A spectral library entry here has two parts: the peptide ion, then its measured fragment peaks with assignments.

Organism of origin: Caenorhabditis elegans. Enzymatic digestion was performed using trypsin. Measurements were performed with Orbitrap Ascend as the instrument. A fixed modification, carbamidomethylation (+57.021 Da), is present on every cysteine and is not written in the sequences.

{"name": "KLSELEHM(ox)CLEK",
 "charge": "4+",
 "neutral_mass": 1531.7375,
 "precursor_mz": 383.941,
 "mz": [102.0550,110.0713,120.0811,120.5594,120.5648,120.5713,120.5773,129.1022,130.0502,130.0862,143.1179,143.4797,147.1128,155.1183,171.1127,186.0554,189.0874,197.1280,197.1647,215.1395,221.1034,224.1755,225.1605,235.1195,240.1340,242.1864,249.0983,258.1449,260.1971,267.1077,276.1551,293.1980,329.2183,346.2447,368.5564,389.2392,396.1347,417.1861,430.2673,431.6985,440.2505,440.7031,449.7069,452.2742,458.2608,458.7770,467.2812,472.7019,481.7076,489.7911,492.7466,494.3084,506.2496,538.2490,549.2725,556.1644,558.7635,561.7668,593.7654,632.3078,687.2612,696.3063,798.2927,833.3662],
 "intensity": [3159,1918,724,729,728,2529,718,10000,824,3496,2771,956,4805,669,1792,709,738,1143,1520,1038,1869,1181,830,670,1479,2451,3037,4558,914,1254,2198,682,2068,1187,1506,1099,880,3484,771,814,1741,3977,1078,689,4714,708,1302,6733,1666,686,730,1155,1239,2034,1381,771,687,856,713,2815,681,2183,716,889],
 "annotation": ["E immonium","H immonium","","","","","","y1-H2O","","y1-NH3","","","y1","","","","","","","","","b2-H2O","b2-NH3","","","b2","int EH-H2O","y2-H2O","","int EH","y2","","b3","","","y3","","y6++","a4","","b4-H2O","","y7-CH4SO++","","b4","","","y7-H2O++","y7++","","b8++","","y8-CH4SO++","y8++","y4","","","","y9-H2O++","y5-CH4SO","","y5","","y6"]}
Confidence: secure